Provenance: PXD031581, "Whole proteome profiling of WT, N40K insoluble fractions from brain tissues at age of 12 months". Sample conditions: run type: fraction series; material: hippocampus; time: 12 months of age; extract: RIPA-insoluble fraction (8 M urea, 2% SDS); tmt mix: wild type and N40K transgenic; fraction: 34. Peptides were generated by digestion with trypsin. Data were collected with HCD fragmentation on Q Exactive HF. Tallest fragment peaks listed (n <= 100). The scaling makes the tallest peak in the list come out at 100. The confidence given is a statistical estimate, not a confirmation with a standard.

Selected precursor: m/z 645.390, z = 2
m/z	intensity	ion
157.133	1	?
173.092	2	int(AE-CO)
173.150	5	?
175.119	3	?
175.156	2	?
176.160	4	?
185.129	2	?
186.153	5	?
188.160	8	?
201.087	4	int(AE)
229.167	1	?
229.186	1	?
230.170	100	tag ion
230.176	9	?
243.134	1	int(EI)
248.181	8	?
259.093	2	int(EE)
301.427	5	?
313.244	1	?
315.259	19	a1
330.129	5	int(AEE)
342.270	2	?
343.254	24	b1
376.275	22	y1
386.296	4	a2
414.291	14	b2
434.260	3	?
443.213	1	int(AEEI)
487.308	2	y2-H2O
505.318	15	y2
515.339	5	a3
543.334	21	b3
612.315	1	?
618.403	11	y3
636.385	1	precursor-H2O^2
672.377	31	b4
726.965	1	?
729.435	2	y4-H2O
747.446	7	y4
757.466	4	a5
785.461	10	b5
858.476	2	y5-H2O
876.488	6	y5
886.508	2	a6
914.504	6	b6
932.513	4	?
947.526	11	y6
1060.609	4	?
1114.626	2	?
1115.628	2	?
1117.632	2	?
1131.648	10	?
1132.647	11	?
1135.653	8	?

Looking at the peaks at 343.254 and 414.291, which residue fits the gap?
Gap: 71.037 | Match: alanine (A) | Residue mass: 71.037

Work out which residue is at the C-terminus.
Lysine [K].

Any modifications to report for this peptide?
Yes, the following: a TMT 6/10/11-plex tag on the N-terminus and a TMT 6/10/11-plex tag on K7.

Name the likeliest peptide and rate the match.
[TMT6plex]-LAEEIEK[TMT6plex]
Est. probability: 0.99

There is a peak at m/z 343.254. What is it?
m/z 343.254 is assigned as b1, that is, the first residue (L), charge 1+.